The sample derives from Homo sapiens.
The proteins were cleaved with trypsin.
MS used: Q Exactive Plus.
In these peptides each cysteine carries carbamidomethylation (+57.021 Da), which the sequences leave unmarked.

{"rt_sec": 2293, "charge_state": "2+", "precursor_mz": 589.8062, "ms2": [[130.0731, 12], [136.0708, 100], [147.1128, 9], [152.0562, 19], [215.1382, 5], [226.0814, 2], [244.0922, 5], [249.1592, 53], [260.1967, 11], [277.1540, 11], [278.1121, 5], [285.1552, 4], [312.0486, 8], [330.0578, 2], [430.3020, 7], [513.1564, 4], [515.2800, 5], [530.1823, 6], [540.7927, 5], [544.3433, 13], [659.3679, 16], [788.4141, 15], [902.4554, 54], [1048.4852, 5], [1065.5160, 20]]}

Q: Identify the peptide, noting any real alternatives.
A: IYNEDNGIIK (99%)

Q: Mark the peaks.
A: {"y1": 147.11, "NE-H2O internal": 226.08, "NE internal": 244.09, "a2": 249.16, "y2": 260.20, "b2": 277.15, "YN internal": 278.11, "NGI internal": 285.16, "y4": 430.30, "y5": 544.34, "y6": 659.37, "y7": 788.41, "y8": 902.46, "y9-NH3": 1048.49, "y9": 1065.52}

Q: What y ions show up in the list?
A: y1, y2, y4, y5, y6, y7, y8 and y9.

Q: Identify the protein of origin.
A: Large ribosomal subunit protein uL4 (RPL4, P36578), residues 210 to 219.